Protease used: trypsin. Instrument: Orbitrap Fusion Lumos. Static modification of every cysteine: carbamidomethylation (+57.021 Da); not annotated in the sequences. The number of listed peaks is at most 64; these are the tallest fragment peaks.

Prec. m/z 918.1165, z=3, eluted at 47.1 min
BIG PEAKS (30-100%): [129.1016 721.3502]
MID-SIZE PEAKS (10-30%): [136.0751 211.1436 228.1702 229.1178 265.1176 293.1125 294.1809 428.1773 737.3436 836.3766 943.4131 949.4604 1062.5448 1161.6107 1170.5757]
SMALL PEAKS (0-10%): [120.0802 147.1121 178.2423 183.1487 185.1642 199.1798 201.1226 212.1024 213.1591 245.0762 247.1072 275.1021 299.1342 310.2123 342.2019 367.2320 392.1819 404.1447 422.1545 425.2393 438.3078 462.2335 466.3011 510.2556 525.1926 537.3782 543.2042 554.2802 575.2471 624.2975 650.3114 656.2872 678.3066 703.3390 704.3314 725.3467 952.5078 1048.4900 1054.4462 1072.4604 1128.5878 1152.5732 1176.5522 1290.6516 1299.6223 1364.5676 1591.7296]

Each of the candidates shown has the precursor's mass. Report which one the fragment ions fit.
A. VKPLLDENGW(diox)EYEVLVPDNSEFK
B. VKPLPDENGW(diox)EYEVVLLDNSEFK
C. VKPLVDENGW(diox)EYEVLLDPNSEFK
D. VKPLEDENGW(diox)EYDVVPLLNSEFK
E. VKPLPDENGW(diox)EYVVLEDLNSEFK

It's C: VKPLVDENGW(diox)EYEVLLDPNSEFK. Per candidate, the matched b and y ions number 7 for A, 6 for B, 18 for C, 6 for D and 6 for E.

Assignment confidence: fairly confident
Peaks accounted for:
120.0802	Imm-F
129.1016	y1-H2O
136.0751	Imm-Y
147.1121	y1
185.1642	int LV-CO
201.1226	int EV-CO
211.1436	b2-NH3
212.1024	int PN
213.1591	int LV
228.1702	b2
229.1178	int EV
245.0762	int DE
265.1176	int EY-CO
275.1021	int EY-H2O
293.1125	int EY
294.1809	y2
299.1342	int PNS
310.2123	int PLV
342.2019	int EVL
392.1819	int YEV
404.1447	int EYE-H2O
422.1545	int EYE
425.2393	int PLVD
428.1773	int PNSE
438.3078	b4
510.2556	y4
537.3782	b5
554.2802	int PLVDE
575.2471	int PNSEF
624.2975	y5
650.3114	b11++
703.3390	y6-H2O
721.3502	y6
836.3766	y7
949.4604	y8
952.5078	b9
1062.5448	y9
1152.5732	b10-H2O
1161.6107	y10
1170.5757	b10
1290.6516	y11
1299.6223	b11
1591.7296	b13